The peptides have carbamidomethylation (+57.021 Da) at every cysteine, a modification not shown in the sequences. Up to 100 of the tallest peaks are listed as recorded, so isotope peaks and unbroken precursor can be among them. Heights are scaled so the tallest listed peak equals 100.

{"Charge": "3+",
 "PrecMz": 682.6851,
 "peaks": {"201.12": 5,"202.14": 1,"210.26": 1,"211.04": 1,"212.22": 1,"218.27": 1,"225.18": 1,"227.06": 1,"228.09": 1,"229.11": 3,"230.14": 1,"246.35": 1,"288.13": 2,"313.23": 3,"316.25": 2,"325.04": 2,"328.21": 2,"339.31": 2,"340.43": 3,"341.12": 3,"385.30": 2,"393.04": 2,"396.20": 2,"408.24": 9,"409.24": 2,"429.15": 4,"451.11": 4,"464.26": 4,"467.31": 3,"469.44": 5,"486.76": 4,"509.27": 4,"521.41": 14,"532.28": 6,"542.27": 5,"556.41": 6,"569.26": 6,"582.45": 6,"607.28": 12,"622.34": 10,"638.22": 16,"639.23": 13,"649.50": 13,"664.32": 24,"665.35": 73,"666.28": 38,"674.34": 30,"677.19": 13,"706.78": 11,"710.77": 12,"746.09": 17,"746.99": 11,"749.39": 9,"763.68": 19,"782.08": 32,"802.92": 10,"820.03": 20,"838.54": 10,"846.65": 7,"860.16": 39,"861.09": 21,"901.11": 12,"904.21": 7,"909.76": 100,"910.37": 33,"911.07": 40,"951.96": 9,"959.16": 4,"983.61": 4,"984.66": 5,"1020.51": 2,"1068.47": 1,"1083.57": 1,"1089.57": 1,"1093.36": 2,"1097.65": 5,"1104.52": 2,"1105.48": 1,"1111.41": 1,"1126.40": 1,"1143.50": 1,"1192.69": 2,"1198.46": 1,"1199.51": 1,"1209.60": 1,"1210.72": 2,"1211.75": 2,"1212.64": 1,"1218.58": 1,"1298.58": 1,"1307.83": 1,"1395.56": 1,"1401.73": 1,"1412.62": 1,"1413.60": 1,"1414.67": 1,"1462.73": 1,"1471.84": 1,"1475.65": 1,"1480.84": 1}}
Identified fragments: y3 +TCK = 408.24, y4 +L = 521.41, y6 +DI = 749.39, y9++ +KEG = 532.28, y10+++ +L = 393.04, y12++ +DQ = 710.77, y13++ +A = 746.09, y14++ +L = 802.92, y15++ +D = 860.16, y16++ +V = 909.76, b2 +DI = 229.11, b3 +V = 328.21, b9 = 983.61, b12++ +KEG = 649.50, b13++ +D = 706.78, b14++ +I = 763.68, b15++ +L = 820.03, a2 = 201.12, y3 iso1 = 409.24
Candidates, best first:
  DIVDLADQLKEGDILTCK (99%)
Error: -0.8 ppm
Matched intensity: 36%
Cleavages seen: 11 of 17
Observed mass: 2045.033 Da
Order not shown by the fragments: D1-I2, D7-Q8, K10-G12, T16-K18

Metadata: The sample was taken from Arabidopsis thaliana. Digestion protease: trypsin. Instrument for these spectra: LTQ Orbitrap Velos. Fragment tolerance: 0.5 m/z.